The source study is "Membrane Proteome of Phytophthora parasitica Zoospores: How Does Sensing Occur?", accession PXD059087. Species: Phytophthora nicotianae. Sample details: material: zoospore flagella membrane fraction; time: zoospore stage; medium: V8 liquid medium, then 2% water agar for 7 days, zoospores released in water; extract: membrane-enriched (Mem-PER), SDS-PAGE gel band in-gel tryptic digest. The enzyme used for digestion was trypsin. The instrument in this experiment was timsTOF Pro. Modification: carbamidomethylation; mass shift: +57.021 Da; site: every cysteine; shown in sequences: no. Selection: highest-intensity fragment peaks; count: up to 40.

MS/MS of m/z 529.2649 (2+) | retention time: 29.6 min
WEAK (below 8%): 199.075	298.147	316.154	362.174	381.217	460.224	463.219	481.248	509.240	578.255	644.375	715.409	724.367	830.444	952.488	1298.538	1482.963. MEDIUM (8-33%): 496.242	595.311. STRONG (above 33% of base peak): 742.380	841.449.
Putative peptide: DTVFVDFSK (confident, 99%)
Modified residues: none | Molecular formula: C49H72N10O16 | Theoretical neutral mass: 1056.5128 Da | Share of listed intensity explained: 89% | Bonds covered: 5 of 8 | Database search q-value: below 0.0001 | Measured neutral mass: 1056.515 Da | Residues the ladder does not order: D1-T2, F7-K9
Interpreted peaks: [(199.08, "b2-H2O"), (316.15, "b3"), (362.17, "FVD internal"), (381.22, "y3"), (463.22, "b4"), (496.24, "y4"), (509.24, "FVDF internal"), (595.31, "y5"), (724.37, "y6-H2O"), (742.38, "y6"), (841.45, "y7")]